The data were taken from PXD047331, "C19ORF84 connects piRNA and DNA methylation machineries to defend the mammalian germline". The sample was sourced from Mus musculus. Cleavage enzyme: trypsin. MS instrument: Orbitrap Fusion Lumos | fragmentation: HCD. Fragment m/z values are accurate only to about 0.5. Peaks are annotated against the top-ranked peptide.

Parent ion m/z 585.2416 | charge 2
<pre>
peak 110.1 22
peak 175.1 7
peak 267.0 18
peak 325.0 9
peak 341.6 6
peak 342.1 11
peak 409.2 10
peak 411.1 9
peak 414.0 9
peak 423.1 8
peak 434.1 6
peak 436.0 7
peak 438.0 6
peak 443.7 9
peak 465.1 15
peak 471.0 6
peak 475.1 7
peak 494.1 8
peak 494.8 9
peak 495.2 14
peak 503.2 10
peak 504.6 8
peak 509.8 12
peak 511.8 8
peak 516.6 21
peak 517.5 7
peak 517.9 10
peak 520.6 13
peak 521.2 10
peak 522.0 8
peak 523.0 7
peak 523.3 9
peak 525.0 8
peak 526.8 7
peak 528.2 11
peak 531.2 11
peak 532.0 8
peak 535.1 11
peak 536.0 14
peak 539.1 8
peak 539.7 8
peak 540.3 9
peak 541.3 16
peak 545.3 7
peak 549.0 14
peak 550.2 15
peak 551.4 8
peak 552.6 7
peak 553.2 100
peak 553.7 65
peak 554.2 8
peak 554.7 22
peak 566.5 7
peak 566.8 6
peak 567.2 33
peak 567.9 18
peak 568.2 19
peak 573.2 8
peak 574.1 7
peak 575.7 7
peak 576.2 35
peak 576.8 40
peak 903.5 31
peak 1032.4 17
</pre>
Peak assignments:
175.1 y1
528.2 y4
903.5 y7
1032.4 y8
516.6 y8++
267.0 b2
495.2 b4
576.2 parent-H2O++
Candidate peptides:
  HENNM(ox)HSER (very strong, 98%)
PTMs: oxidation on M5
Precursor mass error: +0.6 ppm
Share of listed intensity explained: 17%
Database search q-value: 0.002
Neutral mass: 1168.469 Da
Residues whose order the peaks leave open: H6-E8